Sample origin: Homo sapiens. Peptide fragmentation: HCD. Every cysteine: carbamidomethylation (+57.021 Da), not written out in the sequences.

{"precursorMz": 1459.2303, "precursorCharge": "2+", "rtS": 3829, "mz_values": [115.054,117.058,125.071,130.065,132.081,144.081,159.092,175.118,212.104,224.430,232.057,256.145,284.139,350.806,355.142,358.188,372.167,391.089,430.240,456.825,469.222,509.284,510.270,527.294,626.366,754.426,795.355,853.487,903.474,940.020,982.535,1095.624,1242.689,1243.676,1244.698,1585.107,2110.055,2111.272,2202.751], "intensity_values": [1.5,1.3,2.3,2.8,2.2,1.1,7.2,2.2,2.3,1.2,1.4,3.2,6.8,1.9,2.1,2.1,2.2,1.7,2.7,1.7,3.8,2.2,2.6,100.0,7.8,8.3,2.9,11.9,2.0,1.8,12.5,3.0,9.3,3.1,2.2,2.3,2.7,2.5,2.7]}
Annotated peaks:
175.118,y1 +R
430.240,y4 +PGT
527.294,y5 +P
626.366,y6 +V
754.426,y7 +Q
853.487,y8 +V
982.535,y9 +E
1095.624,y10 +I
1242.689,y11 +F
509.284,y5-H2O
510.270,y5-NH3
795.355,b7-H2O
256.145,int. PW-CO
284.139,int. PW
372.167,int. WGQ
469.222,int. PWGQ
159.092,imm. W
Possible sequences:
- GTPWGQWYQTLEEVFIEVQVPPGTR, probability 90%
Modifications: none
Monoisotopic mass: 2916.4446 Da
Mass error: +0.5 ppm
Protein match: NudC domain-containing protein 2 (NUDCD2, Q8WVJ2)
Protein positions: 15-39
Organism: Homo sapiens